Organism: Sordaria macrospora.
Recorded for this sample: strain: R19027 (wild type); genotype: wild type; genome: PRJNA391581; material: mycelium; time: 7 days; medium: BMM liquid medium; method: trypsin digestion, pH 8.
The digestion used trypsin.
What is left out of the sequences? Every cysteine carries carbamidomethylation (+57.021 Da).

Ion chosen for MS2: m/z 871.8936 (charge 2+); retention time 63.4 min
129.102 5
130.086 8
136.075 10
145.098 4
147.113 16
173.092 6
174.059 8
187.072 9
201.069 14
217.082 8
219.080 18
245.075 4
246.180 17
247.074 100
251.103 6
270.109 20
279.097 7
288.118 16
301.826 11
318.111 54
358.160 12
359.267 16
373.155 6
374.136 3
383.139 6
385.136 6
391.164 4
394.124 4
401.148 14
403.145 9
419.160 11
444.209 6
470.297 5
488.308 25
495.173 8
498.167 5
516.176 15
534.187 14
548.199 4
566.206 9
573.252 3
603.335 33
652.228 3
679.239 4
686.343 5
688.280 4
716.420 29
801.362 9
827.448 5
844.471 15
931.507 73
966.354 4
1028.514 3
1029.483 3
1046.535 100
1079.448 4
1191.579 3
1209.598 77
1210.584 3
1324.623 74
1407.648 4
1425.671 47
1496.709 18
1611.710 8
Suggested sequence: MDATDYDSQIDELVK
Reliability: 0.99
Modified residues: none
Chemical formula: C73H115N17O30S
Theoretical neutral mass: 1741.7716 Da
Mass error: +0.6 ppm
Explained intensity: 88%
Bond coverage: 13 of 14
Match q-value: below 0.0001
From protein: CNH domain-containing protein (SMACR_02300, A0A8S9A1D7)
Location: 397-411
Neutral mass: 1741.773 Da
Annotated peaks: 147.113 [y1], 246.180 [y2], 359.267 [y3], 488.308 [y4], 603.335 [y5], 716.420 [y6], 844.471 [y7], 931.507 [y8], 1046.535 [y9], 1209.598 [y10], 1324.623 [y11], 1425.671 [y12], 1496.709 [y13], 247.074 [b2], 318.111 [b3], 419.160 [b4], 534.187 [b5], 129.102 [y1-H2O], 130.086 [y1-NH3], 470.297 [y4-H2O], 827.448 [y7-NH3], 1191.579 [y10-H2O], 401.148 [b4-H2O], 516.176 [b5-H2O], 679.239 [b6-H2O], 219.080 [a2], 391.164 [a4], 145.098 [internal-AT-CO], 173.092 [internal-AT], 187.072 [internal-DA], 217.082 [internal-TD], 245.075 [internal-DE], 251.103 [internal-DY-CO], 270.109 [internal-DAT-H2O], 279.097 [internal-DY], 288.118 [internal-DAT], 358.160 [internal-IDE], 394.124 [internal-DYD], 403.145 [internal-DATD], 444.209 [internal-DSQI], 495.173 [internal-TDYD], 136.075 [Y immonium]